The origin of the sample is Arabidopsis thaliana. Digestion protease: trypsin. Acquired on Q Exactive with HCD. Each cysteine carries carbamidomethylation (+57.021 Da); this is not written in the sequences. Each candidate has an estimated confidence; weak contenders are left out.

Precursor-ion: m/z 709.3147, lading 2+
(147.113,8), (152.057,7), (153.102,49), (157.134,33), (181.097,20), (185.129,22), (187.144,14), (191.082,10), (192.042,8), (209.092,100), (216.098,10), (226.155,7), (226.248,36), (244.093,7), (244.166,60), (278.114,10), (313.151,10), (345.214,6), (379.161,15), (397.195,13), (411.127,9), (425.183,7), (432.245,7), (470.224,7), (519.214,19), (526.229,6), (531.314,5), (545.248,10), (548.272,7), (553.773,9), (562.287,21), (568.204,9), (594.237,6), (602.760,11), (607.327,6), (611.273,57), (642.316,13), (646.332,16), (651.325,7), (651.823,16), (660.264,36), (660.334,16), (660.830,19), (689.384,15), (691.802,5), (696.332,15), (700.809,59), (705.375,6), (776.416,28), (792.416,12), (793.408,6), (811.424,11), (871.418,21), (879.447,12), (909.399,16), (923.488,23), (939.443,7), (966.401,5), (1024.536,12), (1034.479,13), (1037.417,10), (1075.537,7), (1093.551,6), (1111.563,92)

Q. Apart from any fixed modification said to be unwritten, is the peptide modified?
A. Yes, record acetylation on the N-terminus and phosphorylation on S2.

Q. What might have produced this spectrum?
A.
* (+42.01)-PS(+79.97)STFSGTVSTPK - good, 90%
* (+42.01)-PSS(+79.97)TFSGTVSTPK - speculative, 5%
Localization is not certain.

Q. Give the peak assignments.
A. y1 +K at 147.11, y2 +P at 244.17, y3 +T at 345.21, y4 +S at 432.25, y5 +V at 531.31, y7 +GT at 689.38, y8 +S at 776.42, y9 +F at 923.49, y10 +T at 1024.54, y11 +S at 1111.56, y2-H2O at 226.16, y11-H2O at 1093.55, b2-H3PO4 at 209.09, p-H3PO4++ at 660.33, p-NH3++ at 700.81, p-H3PO4++ iso1 at 660.83